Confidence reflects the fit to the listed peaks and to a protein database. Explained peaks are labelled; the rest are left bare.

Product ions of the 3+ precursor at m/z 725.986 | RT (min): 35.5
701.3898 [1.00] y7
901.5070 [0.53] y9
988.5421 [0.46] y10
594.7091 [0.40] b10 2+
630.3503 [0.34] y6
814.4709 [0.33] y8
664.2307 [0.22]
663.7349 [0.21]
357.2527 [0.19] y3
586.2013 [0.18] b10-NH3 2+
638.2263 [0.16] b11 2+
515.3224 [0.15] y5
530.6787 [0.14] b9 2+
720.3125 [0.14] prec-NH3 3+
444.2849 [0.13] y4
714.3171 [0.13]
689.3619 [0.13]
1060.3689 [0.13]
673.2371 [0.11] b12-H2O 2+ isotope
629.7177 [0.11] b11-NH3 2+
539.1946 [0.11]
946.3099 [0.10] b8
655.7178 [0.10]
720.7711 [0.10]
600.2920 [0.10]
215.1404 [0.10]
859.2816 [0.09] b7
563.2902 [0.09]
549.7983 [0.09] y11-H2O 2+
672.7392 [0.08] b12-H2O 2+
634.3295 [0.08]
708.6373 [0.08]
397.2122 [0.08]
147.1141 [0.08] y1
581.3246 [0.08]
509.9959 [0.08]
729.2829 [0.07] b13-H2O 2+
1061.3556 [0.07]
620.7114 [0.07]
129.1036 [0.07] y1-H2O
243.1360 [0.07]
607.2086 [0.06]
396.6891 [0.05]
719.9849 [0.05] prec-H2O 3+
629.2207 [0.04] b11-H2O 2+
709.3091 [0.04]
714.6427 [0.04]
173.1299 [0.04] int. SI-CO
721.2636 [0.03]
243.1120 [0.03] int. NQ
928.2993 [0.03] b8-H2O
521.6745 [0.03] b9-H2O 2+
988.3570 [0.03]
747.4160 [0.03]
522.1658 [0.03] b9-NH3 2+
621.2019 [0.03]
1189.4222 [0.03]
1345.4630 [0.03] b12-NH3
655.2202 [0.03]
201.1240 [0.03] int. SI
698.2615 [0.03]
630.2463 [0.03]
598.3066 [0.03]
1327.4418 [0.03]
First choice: MDMHDDNSNQSSIADASPIK
Confidence: almost certain
Explained intensity: 68%; Protein's organism: Homo sapiens; Neutral mass: 2174.936 Da; Order not shown by the fragments: M1-N7, P18-I19

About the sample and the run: The analysed material came from Homo sapiens. Which fragmentation method? HCD.